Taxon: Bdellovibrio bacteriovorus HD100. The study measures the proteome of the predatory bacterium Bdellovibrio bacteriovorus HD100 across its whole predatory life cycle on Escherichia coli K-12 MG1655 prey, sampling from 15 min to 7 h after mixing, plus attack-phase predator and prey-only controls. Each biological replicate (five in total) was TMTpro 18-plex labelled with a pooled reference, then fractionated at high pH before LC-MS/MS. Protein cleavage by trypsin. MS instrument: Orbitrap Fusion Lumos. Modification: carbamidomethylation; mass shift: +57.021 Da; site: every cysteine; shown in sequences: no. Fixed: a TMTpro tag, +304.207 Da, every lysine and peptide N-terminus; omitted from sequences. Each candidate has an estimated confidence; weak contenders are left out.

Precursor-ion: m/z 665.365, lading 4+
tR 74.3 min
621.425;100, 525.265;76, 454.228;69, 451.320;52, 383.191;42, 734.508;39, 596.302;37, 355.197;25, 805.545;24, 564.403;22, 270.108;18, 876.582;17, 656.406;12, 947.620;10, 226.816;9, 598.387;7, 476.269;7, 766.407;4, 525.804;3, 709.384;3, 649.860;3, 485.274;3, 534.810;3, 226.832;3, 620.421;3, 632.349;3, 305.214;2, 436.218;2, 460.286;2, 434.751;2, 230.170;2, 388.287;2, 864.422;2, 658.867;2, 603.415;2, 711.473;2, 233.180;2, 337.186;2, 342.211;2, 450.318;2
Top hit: HIQNATVFTATDGSEALFK
Match confidence: 90%
Mods: only the fixed ones; Molecular formula: C107[13C]14H190N26[15N]4O36; Share of listed intensity explained: 14%; Bonds covered: 8 of 18; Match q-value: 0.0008; Source protein: Cyclic AMP receptor protein,catabolite gene activator (Bd3056, Q6MIU2); Species: Bdellovibrio bacteriovorus; Observed mass: 2657.431 Da; Order not fixed by the main ion series: H1-Q3, N4-A5, F8-T9, A10-A16
Assigned peaks:
mz,ion
305.21,whole tag
342.21,b3 2+
434.75,b5 2+
451.32,y1
476.27,b6-H2O 2+
485.27,b6 2+
525.80,b7-H2O 2+
534.81,b7 2+
598.39,y2
649.86,b9-H2O 2+
658.87,b9 2+
711.47,y3